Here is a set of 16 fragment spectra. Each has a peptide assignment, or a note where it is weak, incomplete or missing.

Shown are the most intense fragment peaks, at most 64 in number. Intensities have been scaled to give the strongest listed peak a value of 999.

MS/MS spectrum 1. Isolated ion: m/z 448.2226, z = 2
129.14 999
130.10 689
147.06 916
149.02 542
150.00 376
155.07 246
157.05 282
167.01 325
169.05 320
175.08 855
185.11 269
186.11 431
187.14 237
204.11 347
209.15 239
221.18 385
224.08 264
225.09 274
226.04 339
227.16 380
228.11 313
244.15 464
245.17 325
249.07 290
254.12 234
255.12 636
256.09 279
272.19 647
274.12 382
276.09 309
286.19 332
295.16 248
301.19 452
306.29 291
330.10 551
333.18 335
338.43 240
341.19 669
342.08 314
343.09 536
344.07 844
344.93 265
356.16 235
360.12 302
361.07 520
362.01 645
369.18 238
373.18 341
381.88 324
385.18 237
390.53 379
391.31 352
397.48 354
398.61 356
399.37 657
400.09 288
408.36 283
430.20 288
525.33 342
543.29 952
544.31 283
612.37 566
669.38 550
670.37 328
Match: KGS(ph)LPGTR
Reliability: 99%
Calculated mass: 894.4324 Da | Observed mass: 894.431 Da | Order taken from the database: K1-G2
Ions assigned:
129.14 999 ?
130.10 689 ?
147.06 916 ?
149.02 542 ?
150.00 376 ?
155.07 246 ?
157.05 282 y1-H2O
167.01 325 ?
169.05 320 ?
175.08 855 y1
185.11 269 ?
186.11 431 b2
187.14 237 ?
204.11 347 ?
209.15 239 ?
221.18 385 ?
224.08 264 ?
225.09 274 ?
226.04 339 ?
227.16 380 ?
228.11 313 ?
244.15 464 ?
245.17 325 ?
249.07 290 ?
254.12 234 ?
255.12 636 b3-H3PO4
256.09 279 ?
272.19 647 ?
274.12 382 ?
276.09 309 y2
286.19 332 ?
295.16 248 ?
301.19 452 ?
306.29 291 ?
330.10 551 ?
333.18 335 y3
338.43 240 ?
341.19 669 ?
342.08 314 ?
343.09 536 ?
344.07 844 ?
344.93 265 ?
356.16 235 ?
360.12 302 ?
361.07 520 ?
362.01 645 ?
369.18 238 ?
373.18 341 ?
381.88 324 ?
385.18 237 ?
390.53 379 ?
391.31 352 ?
397.48 354 ?
398.61 356 ?
399.37 657 p-H3PO4++
400.09 288 ?
408.36 283 ?
430.20 288 y4
525.33 342 ?
543.29 952 y5
544.31 283 y5 iso1
612.37 566 y6-H3PO4
669.38 550 y7-H3PO4
670.37 328 ?

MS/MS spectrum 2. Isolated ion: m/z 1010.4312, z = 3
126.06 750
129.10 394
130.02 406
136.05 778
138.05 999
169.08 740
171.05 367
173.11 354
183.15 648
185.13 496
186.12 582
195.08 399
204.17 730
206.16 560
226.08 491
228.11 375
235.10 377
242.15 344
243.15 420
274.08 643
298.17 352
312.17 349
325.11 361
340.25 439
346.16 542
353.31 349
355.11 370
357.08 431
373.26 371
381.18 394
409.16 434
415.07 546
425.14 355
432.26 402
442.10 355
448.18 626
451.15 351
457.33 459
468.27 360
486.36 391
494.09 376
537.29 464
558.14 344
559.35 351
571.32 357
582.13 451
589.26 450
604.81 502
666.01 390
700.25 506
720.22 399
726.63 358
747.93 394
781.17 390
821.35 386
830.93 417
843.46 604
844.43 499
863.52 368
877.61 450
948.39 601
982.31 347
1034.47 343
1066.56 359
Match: unknown
Observed mass: 3028.272 Da

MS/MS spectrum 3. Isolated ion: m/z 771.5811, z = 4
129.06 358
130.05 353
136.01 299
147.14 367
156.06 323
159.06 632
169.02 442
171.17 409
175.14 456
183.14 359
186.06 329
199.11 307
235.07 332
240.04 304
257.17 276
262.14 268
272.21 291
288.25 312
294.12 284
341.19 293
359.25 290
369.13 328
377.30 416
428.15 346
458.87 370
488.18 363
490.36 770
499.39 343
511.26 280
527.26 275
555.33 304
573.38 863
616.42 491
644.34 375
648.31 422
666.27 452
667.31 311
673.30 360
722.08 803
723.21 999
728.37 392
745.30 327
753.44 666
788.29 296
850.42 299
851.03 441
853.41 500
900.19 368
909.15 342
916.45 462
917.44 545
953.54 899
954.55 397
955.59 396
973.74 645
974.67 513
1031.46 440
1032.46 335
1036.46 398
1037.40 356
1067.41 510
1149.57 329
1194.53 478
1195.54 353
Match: ANPTTGS(ph)LEWLEEDEHYDYHQEIAR
Reliability: 35%
Not ruled out: ANPT(ph)TGSLEWLEEDEHYDYHQEIAR, probability 30%; ANPTT(ph)GSLEWLEEDEHYDYHQEIAR, probability 30%
Protein match: Protein arginine N-methyltransferase 7 (Prmt7, Q922X9) | Observed mass: 3082.295 Da
Ions assigned, assuming the first:
129.06 358 ?
130.05 353 ?
136.01 299 immonium Y
147.14 367 ?
156.06 323 ?
159.06 632 immonium W
169.02 442 ?
171.17 409 ?
175.14 456 y1
183.14 359 ?
186.06 329 b2
199.11 307 ?
235.07 332 ?
240.04 304 ?
257.17 276 ?
262.14 268 ?
272.21 291 ?
288.25 312 ?
294.12 284 ?
341.19 293 y3-H2O
359.25 290 y3
369.13 328 ?
377.30 416 ?
428.15 346 ?
458.87 370 ?
488.18 363 y4
490.36 770 ?
499.39 343 ?
511.26 280 ?
527.26 275 ?
555.33 304 ?
573.38 863 ?
616.42 491 y5
644.34 375 ?
648.31 422 ?
666.27 452 ?
667.31 311 ?
673.30 360 ?
722.08 803 ?
723.21 999 ?
728.37 392 ?
745.30 327 ?
753.44 666 y6
788.29 296 y12++
850.42 299 ?
851.03 441 ?
853.41 500 ?
900.19 368 ?
909.15 342 ?
916.45 462 y7
917.44 545 y14++
953.54 899 ?
954.55 397 ?
955.59 396 ?
973.74 645 ?
974.67 513 ?
1031.46 440 y8
1032.46 335 y8 iso1
1036.46 398 ?
1037.40 356 ?
1067.41 510 y16++
1149.57 329 ?
1194.53 478 y9
1195.54 353 y9 iso1

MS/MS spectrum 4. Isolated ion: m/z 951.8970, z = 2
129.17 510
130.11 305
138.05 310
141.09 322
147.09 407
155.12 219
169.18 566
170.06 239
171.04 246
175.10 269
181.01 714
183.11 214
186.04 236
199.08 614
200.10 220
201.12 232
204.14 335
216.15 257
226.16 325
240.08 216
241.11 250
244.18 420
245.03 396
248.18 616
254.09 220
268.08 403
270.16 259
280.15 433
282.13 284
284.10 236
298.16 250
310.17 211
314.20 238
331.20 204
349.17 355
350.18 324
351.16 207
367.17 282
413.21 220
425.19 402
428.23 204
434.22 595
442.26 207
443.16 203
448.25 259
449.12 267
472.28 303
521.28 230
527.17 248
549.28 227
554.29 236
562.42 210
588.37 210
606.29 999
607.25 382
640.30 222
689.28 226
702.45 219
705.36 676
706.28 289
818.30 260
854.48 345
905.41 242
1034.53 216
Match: ISQS(ph)EDEESIVGDGETK
Reliability: 85%
Not ruled out: IS(ph)QSEDEESIVGDGETK, probability 15%
Calculated mass: 1901.7779 Da | Protein match: Stannin (Snn, P61807) | Observed mass: 1901.779 Da | Order taken from the database: I1-S2, Q3-E7, G14-E15
Ions assigned, assuming the first:
129.17 510 y1-H2O
130.11 305 ?
138.05 310 ?
141.09 322 ?
147.09 407 y1
155.12 219 ?
169.18 566 ?
170.06 239 ?
171.04 246 ?
175.10 269 ?
181.01 714 ?
183.11 214 b2-H2O
186.04 236 ?
199.08 614 ?
200.10 220 ?
201.12 232 b2
204.14 335 ?
216.15 257 ?
226.16 325 ?
240.08 216 ?
241.11 250 ?
244.18 420 ?
245.03 396 ?
248.18 616 y2
254.09 220 ?
268.08 403 ?
270.16 259 ?
280.15 433 ?
282.13 284 ?
284.10 236 ?
298.16 250 ?
310.17 211 ?
314.20 238 ?
331.20 204 ?
349.17 355 ?
350.18 324 ?
351.16 207 ?
367.17 282 ?
413.21 220 ?
425.19 402 ?
428.23 204 ?
434.22 595 y4
442.26 207 ?
443.16 203 ?
448.25 259 ?
449.12 267 ?
472.28 303 ?
521.28 230 ?
527.17 248 b5-H3PO4
549.28 227 y5
554.29 236 ?
562.42 210 ?
588.37 210 ?
606.29 999 y6
607.25 382 y6 iso1
640.30 222 ?
689.28 226 ?
702.45 219 ?
705.36 676 y7
706.28 289 y7 iso1
818.30 260 y8
854.48 345 ?
905.41 242 y9
1034.53 216 y10

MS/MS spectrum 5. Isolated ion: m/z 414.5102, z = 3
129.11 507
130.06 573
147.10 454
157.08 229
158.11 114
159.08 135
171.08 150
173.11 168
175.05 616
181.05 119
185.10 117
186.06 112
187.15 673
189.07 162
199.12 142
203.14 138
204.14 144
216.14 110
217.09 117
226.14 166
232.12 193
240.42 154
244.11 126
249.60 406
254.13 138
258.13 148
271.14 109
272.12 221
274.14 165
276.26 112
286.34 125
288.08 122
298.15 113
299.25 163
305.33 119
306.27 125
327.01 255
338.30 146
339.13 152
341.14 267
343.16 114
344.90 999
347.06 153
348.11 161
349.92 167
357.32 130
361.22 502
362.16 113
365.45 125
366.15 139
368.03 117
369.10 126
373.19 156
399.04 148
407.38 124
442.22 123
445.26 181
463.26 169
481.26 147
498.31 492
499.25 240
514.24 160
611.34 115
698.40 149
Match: SS(ph)SSDSIHSVR
Reliability: 45%
Not ruled out: S(ph)SSSDSIHSVR, probability 35%; SSS(ph)SDSIHSVR, probability 10%; SSSS(ph)DSIHSVR, probability 5%
Protein match: Protein phosphatase Slingshot homolog 1 (Ssh1, Q76I79) | Observed mass: 1240.509 Da
Ions assigned, assuming the first:
129.11 507 ?
130.06 573 ?
147.10 454 ?
157.08 229 b2-H3PO4 or y1-H2O
158.11 114 ?
159.08 135 ?
171.08 150 ?
173.11 168 ?
175.05 616 y1
181.05 119 ?
185.10 117 ?
186.06 112 ?
187.15 673 ?
189.07 162 ?
199.12 142 ?
203.14 138 ?
204.14 144 ?
216.14 110 ?
217.09 117 ?
226.14 166 ?
232.12 193 ?
240.42 154 ?
244.11 126 b3-H3PO4
249.60 406 y4++
254.13 138 ?
258.13 148 ?
271.14 109 ?
272.12 221 ?
274.14 165 y2
276.26 112 ?
286.34 125 ?
288.08 122 ?
298.15 113 ?
299.25 163 ?
305.33 119 ?
306.27 125 y5++
327.01 255 ?
338.30 146 ?
339.13 152 ?
341.14 267 ?
343.16 114 ?
344.90 999 ?
347.06 153 ?
348.11 161 ?
349.92 167 y6++
357.32 130 ?
361.22 502 y3
362.16 113 y3 iso1
365.45 125 ?
366.15 139 ?
368.03 117 ?
369.10 126 ?
373.19 156 ?
399.04 148 ?
407.38 124 y7++
442.22 123 ?
445.26 181 ?
463.26 169 ?
481.26 147 ?
498.31 492 y4
499.25 240 ?
514.24 160 ?
611.34 115 y5
698.40 149 y6

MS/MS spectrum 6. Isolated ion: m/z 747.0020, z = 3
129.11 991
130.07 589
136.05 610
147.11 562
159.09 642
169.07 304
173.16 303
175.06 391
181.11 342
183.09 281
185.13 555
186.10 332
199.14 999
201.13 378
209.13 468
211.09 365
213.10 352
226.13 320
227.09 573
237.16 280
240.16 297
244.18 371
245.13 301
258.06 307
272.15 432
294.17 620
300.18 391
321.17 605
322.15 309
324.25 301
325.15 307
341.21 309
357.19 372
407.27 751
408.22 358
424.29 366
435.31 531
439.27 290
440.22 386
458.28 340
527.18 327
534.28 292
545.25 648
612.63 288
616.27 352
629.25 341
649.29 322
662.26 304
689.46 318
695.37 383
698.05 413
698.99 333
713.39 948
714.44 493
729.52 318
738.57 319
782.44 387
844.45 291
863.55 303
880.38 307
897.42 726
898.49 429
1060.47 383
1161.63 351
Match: EPIIVNGQETYDS(ph)PASHSSK
Reliability: 99%
Calculated mass: 2237.9842 Da | Protein match: Membrane-associated guanylate kinase, WW and PDZ domain-containing protein 1 (Magi1, Q6RHR9) | Observed mass: 2237.984 Da | Order taken from the database: E1-P2, I3-V5, N6-D12
Ions assigned:
129.11 991 y1-H2O
130.07 589 ?
136.05 610 immonium Y
147.11 562 y1
159.09 642 ?
169.07 304 ?
173.16 303 ?
175.06 391 ?
181.11 342 ?
183.09 281 ?
185.13 555 ?
186.10 332 ?
199.14 999 a2
201.13 378 ?
209.13 468 b2-H2O
211.09 365 ?
213.10 352 ?
226.13 320 ?
227.09 573 b2
237.16 280 ?
240.16 297 ?
244.18 371 ?
245.13 301 ?
258.06 307 ?
272.15 432 ?
294.17 620 ?
300.18 391 ?
321.17 605 y3
322.15 309 ?
324.25 301 ?
325.15 307 ?
341.21 309 ?
357.19 372 ?
407.27 751 ?
408.22 358 ?
424.29 366 ?
435.31 531 ?
439.27 290 ?
440.22 386 ?
458.28 340 y4
527.18 327 ?
534.28 292 b5-H2O
545.25 648 y5
612.63 288 ?
616.27 352 y6
629.25 341 ?
649.29 322 ?
662.26 304 ?
689.46 318 ?
695.37 383 ?
698.05 413 ?
698.99 333 ?
713.39 948 y7
714.44 493 ?
729.52 318 ?
738.57 319 ?
782.44 387 ?
844.45 291 y15++
863.55 303 ?
880.38 307 y8
897.42 726 y9-H3PO4
898.49 429 y9-H3PO4 iso1
1060.47 383 ?
1161.63 351 ?

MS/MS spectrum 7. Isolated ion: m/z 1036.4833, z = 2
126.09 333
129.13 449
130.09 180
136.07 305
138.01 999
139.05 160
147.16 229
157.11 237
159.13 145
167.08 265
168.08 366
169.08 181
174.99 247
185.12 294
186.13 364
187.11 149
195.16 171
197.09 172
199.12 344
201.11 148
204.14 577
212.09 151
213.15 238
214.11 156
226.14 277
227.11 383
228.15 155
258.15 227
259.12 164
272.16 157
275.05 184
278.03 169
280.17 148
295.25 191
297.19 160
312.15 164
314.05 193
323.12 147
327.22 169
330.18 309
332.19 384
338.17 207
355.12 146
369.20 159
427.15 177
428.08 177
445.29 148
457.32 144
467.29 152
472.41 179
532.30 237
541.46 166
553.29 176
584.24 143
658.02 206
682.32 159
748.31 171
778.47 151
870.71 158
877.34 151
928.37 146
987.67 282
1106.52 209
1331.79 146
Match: LLSPYS(ph)PQTQETDSIGQK
Reliability: 70%
Not ruled out: LLS(ph)PYSPQTQETDSIGQK, probability 30%
Protein match: Disco-interacting protein 2 homolog B (Dip2b, Q3UH60) | Observed mass: 2070.952 Da
Ions assigned, assuming the first:
126.09 333 ?
129.13 449 y1-H2O
130.09 180 ?
136.07 305 immonium Y
138.01 999 ?
139.05 160 ?
147.16 229 y1
157.11 237 ?
159.13 145 ?
167.08 265 ?
168.08 366 ?
169.08 181 ?
174.99 247 ?
185.12 294 ?
186.13 364 ?
187.11 149 ?
195.16 171 ?
197.09 172 ?
199.12 344 a2
201.11 148 ?
204.14 577 ?
212.09 151 ?
213.15 238 ?
214.11 156 ?
226.14 277 ?
227.11 383 b2
228.15 155 ?
258.15 227 y2-NH3
259.12 164 ?
272.16 157 ?
275.05 184 y2
278.03 169 ?
280.17 148 ?
295.25 191 ?
297.19 160 ?
312.15 164 ?
314.05 193 ?
323.12 147 ?
327.22 169 ?
330.18 309 ?
332.19 384 y3
338.17 207 ?
355.12 146 ?
369.20 159 ?
427.15 177 ?
428.08 177 ?
445.29 148 y4
457.32 144 ?
467.29 152 ?
472.41 179 ?
532.30 237 y5
541.46 166 ?
553.29 176 ?
584.24 143 ?
658.02 206 ?
682.32 159 ?
748.31 171 y7
778.47 151 ?
870.71 158 ?
877.34 151 y8
928.37 146 ?
987.67 282 p-H3PO4++
1106.52 209 y10
1331.79 146 ?

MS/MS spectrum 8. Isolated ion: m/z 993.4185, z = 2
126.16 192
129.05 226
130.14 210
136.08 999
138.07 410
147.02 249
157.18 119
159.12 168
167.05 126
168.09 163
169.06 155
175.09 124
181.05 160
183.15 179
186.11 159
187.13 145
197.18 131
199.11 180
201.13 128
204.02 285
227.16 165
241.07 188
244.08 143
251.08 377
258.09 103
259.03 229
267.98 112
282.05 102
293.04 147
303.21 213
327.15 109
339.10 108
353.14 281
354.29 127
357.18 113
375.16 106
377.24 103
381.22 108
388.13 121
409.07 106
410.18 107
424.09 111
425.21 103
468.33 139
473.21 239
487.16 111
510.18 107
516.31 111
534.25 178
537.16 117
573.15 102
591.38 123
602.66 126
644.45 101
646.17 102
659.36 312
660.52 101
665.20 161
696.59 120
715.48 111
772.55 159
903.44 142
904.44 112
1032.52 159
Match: no confident match
Observed mass: 1984.822 Da

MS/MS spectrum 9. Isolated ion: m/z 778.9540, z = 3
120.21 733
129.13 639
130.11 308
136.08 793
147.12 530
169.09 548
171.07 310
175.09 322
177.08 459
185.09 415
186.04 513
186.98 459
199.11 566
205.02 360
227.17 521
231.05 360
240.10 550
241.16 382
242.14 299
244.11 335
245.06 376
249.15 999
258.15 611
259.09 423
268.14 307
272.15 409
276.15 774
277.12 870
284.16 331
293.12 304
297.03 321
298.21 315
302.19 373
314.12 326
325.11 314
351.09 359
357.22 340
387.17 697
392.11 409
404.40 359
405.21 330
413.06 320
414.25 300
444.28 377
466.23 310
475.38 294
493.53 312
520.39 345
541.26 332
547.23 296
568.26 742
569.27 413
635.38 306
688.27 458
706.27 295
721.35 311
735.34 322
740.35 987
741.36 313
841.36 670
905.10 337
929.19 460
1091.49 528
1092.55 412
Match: FEDEGAGFEESS(ph)ETGDYEEK
Reliability: 70%
Not ruled out: FEDEGAGFEES(ph)SETGDYEEK, probability 20%
Protein match: Microtubule-associated protein 1B (Map1b, P14873) | Observed mass: 2333.840 Da
Ions assigned, assuming the first:
120.21 733 immonium F
129.13 639 y1-H2O
130.11 308 ?
136.08 793 immonium Y
147.12 530 y1
169.09 548 ?
171.07 310 ?
175.09 322 ?
177.08 459 ?
185.09 415 ?
186.04 513 ?
186.98 459 ?
199.11 566 ?
205.02 360 ?
227.17 521 ?
231.05 360 ?
240.10 550 ?
241.16 382 ?
242.14 299 ?
244.11 335 ?
245.06 376 ?
249.15 999 a2
258.15 611 ?
259.09 423 ?
268.14 307 ?
272.15 409 ?
276.15 774 y2
277.12 870 b2
284.16 331 ?
293.12 304 ?
297.03 321 ?
298.21 315 ?
302.19 373 ?
314.12 326 ?
325.11 314 ?
351.09 359 ?
357.22 340 ?
387.17 697 ?
392.11 409 b3
404.40 359 ?
405.21 330 y3
413.06 320 ?
414.25 300 ?
444.28 377 ?
466.23 310 ?
475.38 294 ?
493.53 312 ?
520.39 345 ?
541.26 332 ?
547.23 296 b10-H2O++
568.26 742 y4
569.27 413 ?
635.38 306 ?
688.27 458 ?
706.27 295 b7
721.35 311 ?
735.34 322 ?
740.35 987 y6
741.36 313 y6 iso1
841.36 670 y7
905.10 337 ?
929.19 460 ?
1091.49 528 ?
1092.55 412 ?

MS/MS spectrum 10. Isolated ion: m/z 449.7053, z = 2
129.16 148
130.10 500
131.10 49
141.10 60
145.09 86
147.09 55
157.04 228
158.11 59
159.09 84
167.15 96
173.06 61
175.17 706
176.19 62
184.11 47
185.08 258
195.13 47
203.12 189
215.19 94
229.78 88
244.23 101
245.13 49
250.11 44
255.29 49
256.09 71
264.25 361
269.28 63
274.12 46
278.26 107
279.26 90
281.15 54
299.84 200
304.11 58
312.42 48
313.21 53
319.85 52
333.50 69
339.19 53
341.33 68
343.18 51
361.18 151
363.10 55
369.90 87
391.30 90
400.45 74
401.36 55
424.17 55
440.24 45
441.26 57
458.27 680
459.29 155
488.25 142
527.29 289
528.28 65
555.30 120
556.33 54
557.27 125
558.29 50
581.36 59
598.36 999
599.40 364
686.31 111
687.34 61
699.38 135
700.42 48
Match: TTAS(ph)PSVR
Reliability: 99%
Calculated mass: 897.3957 Da | Protein match: Rab GTPase-activating protein 1 (Rabgap1, A2AWA9) | Observed mass: 897.396 Da | Order taken from the database: A3-S4, S6-R8
Ions assigned:
129.16 148 ?
130.10 500 ?
131.10 49 ?
141.10 60 ?
145.09 86 ?
147.09 55 ?
157.04 228 y1-H2O
158.11 59 ?
159.09 84 ?
167.15 96 ?
173.06 61 ?
175.17 706 y1 or a2
176.19 62 ?
184.11 47 ?
185.08 258 b2-H2O
195.13 47 ?
203.12 189 b2
215.19 94 ?
229.78 88 y4++
244.23 101 ?
245.13 49 ?
250.11 44 ?
255.29 49 ?
256.09 71 ?
264.25 361 ?
269.28 63 ?
274.12 46 ?
278.26 107 ?
279.26 90 ?
281.15 54 ?
299.84 200 y6-H3PO4++
304.11 58 ?
312.42 48 ?
313.21 53 ?
319.85 52 ?
333.50 69 ?
339.19 53 ?
341.33 68 ?
343.18 51 ?
361.18 151 y3
363.10 55 ?
369.90 87 ?
391.30 90 ?
400.45 74 ?
401.36 55 ?
424.17 55 ?
440.24 45 ?
441.26 57 ?
458.27 680 y4
459.29 155 y4 iso1
488.25 142 ?
527.29 289 b6-H3PO4 or y5-H3PO4
528.28 65 ?
555.30 120 ?
556.33 54 ?
557.27 125 ?
558.29 50 ?
581.36 59 ?
598.36 999 y6-H3PO4
599.40 364 y6-H3PO4 iso1
686.31 111 ?
687.34 61 ?
699.38 135 y7-H3PO4
700.42 48 y7-H3PO4 iso1

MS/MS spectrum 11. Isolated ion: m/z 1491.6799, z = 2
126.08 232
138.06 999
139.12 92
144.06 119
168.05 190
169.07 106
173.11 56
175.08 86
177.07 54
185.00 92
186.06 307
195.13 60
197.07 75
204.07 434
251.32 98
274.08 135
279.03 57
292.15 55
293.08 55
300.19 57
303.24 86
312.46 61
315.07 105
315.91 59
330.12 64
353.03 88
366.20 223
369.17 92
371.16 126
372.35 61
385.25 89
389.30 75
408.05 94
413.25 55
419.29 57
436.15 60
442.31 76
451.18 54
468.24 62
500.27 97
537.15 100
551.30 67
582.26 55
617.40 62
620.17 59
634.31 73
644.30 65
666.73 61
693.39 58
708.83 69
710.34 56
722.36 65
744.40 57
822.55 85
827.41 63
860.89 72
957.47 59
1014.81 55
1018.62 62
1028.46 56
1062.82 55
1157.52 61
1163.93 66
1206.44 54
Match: none found
Observed mass: 2981.345 Da

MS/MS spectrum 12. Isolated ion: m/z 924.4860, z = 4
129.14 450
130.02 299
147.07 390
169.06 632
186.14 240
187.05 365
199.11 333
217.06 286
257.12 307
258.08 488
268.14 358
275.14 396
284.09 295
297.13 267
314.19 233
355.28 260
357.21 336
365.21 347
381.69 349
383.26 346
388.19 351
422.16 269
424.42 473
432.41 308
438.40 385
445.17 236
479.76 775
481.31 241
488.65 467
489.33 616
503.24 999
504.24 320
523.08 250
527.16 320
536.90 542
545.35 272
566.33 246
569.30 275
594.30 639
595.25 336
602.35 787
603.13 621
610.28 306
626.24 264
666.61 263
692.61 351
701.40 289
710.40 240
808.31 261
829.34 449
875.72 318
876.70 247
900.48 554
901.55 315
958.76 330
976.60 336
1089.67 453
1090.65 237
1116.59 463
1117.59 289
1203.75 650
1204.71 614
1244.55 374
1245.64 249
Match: unknown
Observed mass: 3693.915 Da

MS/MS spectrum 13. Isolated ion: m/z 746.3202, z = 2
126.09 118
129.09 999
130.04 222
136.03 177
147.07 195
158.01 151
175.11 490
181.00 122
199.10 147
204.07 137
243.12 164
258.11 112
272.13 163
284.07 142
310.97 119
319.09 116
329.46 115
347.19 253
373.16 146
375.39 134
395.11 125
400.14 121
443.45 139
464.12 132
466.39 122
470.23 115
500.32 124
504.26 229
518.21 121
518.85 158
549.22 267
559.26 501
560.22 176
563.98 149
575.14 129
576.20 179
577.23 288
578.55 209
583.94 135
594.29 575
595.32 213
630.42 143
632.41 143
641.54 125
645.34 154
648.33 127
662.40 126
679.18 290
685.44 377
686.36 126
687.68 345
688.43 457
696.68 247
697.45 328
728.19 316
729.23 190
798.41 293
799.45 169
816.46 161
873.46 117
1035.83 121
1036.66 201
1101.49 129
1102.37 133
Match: no peptide assigned
Observed mass: 1490.626 Da

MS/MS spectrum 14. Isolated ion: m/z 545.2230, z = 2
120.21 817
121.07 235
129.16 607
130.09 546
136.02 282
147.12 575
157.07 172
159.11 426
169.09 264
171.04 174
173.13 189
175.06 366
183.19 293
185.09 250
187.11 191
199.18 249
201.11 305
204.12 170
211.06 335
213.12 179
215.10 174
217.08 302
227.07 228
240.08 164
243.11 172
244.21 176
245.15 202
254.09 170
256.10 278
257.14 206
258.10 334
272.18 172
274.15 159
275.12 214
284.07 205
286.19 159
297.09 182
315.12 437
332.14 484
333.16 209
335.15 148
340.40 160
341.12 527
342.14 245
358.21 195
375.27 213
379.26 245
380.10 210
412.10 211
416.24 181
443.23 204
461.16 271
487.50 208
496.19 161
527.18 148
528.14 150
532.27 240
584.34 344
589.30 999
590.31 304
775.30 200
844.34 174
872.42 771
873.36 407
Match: no reliable match
Observed mass: 1088.431 Da

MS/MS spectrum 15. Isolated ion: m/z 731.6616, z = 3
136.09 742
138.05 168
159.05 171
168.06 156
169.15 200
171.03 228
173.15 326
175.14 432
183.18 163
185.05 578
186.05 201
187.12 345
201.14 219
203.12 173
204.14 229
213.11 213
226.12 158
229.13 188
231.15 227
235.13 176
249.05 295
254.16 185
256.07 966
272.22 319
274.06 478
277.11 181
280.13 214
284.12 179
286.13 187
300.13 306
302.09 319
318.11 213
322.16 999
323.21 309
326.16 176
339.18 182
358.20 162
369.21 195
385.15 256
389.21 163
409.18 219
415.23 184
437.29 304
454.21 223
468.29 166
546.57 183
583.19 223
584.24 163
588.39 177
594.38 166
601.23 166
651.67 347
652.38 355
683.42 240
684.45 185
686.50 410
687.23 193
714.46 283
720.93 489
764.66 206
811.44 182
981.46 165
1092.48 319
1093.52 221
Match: DSAYISSS(ph)PLGSHQVFDFR
Reliability: 80%
Not ruled out: DSAYIS(ph)SSPLGSHQVFDFR, probability 10%; DSAYISS(ph)SPLGSHQVFDFR, probability 5%
Protein match: Protein TANC2 (Tanc2, A2A690) | Observed mass: 2191.963 Da
Ions assigned, assuming the first:
136.09 742 immonium Y
138.05 168 ?
159.05 171 ?
168.06 156 ?
169.15 200 ?
171.03 228 ?
173.15 326 ?
175.14 432 y1
183.18 163 ?
185.05 578 b2-H2O
186.05 201 ?
187.12 345 ?
201.14 219 ?
203.12 173 b2
204.14 229 ?
213.11 213 ?
226.12 158 ?
229.13 188 ?
231.15 227 ?
235.13 176 ?
249.05 295 ?
254.16 185 ?
256.07 966 b3-H2O
272.22 319 ?
274.06 478 b3
277.11 181 ?
280.13 214 ?
284.12 179 ?
286.13 187 ?
300.13 306 ?
302.09 319 ?
318.11 213 ?
322.16 999 y2
323.21 309 ?
326.16 176 ?
339.18 182 ?
358.20 162 ?
369.21 195 ?
385.15 256 ?
389.21 163 ?
409.18 219 a4
415.23 184 ?
437.29 304 y3
454.21 223 ?
468.29 166 ?
546.57 183 ?
583.19 223 ?
584.24 163 ?
588.39 177 ?
594.38 166 ?
601.23 166 ?
651.67 347 y11++
652.38 355 ?
683.42 240 y5
684.45 185 ?
686.50 410 y12-H3PO4++
687.23 193 ?
714.46 283 ?
720.93 489 ?
764.66 206 ?
811.44 182 y6
981.46 165 ?
1092.48 319 y9
1093.52 221 y9 iso1

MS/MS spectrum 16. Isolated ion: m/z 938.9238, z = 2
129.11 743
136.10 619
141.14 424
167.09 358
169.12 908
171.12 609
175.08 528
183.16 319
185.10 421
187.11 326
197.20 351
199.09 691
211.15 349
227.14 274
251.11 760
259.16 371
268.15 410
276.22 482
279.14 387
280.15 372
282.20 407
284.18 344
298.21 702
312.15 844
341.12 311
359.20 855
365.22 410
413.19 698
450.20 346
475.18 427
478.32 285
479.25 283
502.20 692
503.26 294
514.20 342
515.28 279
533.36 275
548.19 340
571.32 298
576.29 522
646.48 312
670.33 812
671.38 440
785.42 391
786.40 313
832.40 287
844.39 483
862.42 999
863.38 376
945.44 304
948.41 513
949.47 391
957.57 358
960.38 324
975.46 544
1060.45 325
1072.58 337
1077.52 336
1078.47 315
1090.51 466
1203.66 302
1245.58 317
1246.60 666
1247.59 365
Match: TPVDYIDLPYSSS(ph)PSR
Reliability: 55%
Not ruled out: TPVDYIDLPYS(ph)SSPSR, probability 25%; TPVDYIDLPYSS(ph)SPSR, probability 15%
Protein match: Sorbin and SH3 domain-containing protein 1 (Sorbs1, Q62417) | Observed mass: 1875.833 Da
Ions assigned, assuming the first:
129.11 743 ?
136.10 619 immonium Y
141.14 424 ?
167.09 358 ?
169.12 908 ?
171.12 609 a2
175.08 528 y1
183.16 319 ?
185.10 421 ?
187.11 326 ?
197.20 351 ?
199.09 691 b2
211.15 349 ?
227.14 274 ?
251.11 760 ?
259.16 371 ?
268.15 410 ?
276.22 482 ?
279.14 387 ?
280.15 372 ?
282.20 407 ?
284.18 344 ?
298.21 702 b3
312.15 844 ?
341.12 311 ?
359.20 855 y3
365.22 410 ?
413.19 698 b4
450.20 346 ?
475.18 427 ?
478.32 285 ?
479.25 283 ?
502.20 692 ?
503.26 294 ?
514.20 342 ?
515.28 279 ?
533.36 275 ?
548.19 340 ?
571.32 298 ?
576.29 522 b5
646.48 312 ?
670.33 812 ?
671.38 440 ?
785.42 391 ?
786.40 313 ?
832.40 287 ?
844.39 483 ?
862.42 999 y8-H3PO4
863.38 376 ?
945.44 304 ?
948.41 513 ?
949.47 391 ?
957.57 358 ?
960.38 324 y8
975.46 544 y9-H3PO4
1060.45 325 ?
1072.58 337 ?
1077.52 336 ?
1078.47 315 ?
1090.51 466 y10-H3PO4
1203.66 302 y11-H3PO4
1245.58 317 ?
1246.60 666 b11-H2O
1247.59 365 b11-H2O iso1

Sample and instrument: This sample is of Mus musculus origin. Note that the instrument was Orbitrap Fusion Lumos. Low-resolution MS/MS; allow 0.5 m/z on fragment masses.